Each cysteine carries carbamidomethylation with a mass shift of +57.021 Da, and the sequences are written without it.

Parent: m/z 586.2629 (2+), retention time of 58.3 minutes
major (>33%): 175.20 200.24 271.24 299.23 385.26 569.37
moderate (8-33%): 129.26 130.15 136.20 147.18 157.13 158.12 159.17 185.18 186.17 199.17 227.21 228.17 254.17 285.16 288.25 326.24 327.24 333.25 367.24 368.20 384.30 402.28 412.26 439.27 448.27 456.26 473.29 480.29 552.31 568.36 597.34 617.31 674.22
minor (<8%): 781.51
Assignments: {"147.18": "y1", "333.25": "y2", "480.29": "y3", "617.31": "y4", "130.15": "y1-17", "227.21": "b2-18", "674.22": "b5-18", "136.20": "Y immonium"}
Potential peptides:
1. EDFYHFWK - 65%
Precursor neutral mass: 1170.511 Da

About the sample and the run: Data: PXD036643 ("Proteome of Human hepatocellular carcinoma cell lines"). The sample derives from Homo sapiens. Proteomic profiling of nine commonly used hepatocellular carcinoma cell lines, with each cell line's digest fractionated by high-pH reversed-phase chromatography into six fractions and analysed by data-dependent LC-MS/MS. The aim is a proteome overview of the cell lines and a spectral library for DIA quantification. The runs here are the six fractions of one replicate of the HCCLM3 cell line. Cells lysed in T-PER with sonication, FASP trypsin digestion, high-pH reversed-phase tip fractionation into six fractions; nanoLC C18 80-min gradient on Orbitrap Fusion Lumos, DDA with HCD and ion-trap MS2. Sample conditions: run type: fraction series; strain: HCCLM3; material: cultured cells; health: hepatocellular carcinoma; medium: DMEM with 10% fetal bovine serum; extract: whole-cell lysate tryptic peptides, high-pH reversed-phase fractionated; fraction: 4. The protein sample was treated with trypsin for digestion. How were the ions fragmented? By HCD. MS2 resolution: low (0.5 m/z tolerance).